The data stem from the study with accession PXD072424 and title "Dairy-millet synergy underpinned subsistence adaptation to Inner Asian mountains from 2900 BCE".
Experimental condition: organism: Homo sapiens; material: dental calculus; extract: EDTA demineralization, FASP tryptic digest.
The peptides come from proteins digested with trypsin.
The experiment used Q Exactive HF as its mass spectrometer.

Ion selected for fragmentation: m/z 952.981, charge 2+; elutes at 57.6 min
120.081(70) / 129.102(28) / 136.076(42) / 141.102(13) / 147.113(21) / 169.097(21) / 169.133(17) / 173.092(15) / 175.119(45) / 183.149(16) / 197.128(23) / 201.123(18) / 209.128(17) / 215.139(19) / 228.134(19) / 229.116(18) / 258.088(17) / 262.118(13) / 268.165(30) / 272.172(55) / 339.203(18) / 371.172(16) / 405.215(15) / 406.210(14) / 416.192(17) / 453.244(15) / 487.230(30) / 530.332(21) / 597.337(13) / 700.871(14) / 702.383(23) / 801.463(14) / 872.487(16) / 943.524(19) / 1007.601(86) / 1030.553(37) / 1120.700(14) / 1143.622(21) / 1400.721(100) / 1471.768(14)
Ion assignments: 120.081 = imm. F; 141.102 = int. AP-CO; 169.097 = int. AP; 173.092 = b_2; 175.119 = y_1; 201.123 = int. LS; 228.134 = int. AVG; 262.118 = int. GGF; 416.192 = b_5-H2O; 487.230 = b_6-H2O; 530.332 = y_4; 700.871 = y_13^2; 702.383 = y_6; 872.487 = y_8; 943.524 = y_9; 1030.553 = y_10; 1143.622 = y_11; 1400.721 = y_13; 1471.768 = y_14
Ranked matches:
1) TAGGFAPC(+57.02)LSAAVGDLIER (confident)
Formula: C82H133N23O27S
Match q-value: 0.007
Precursor neutral mass: 1903.947 Da
Cleavage: one end was not made by the enzyme
Residues the ladder does not order: T1-A2, G3-F5, P7-C8, A12-V13, G14-D15, L16-E18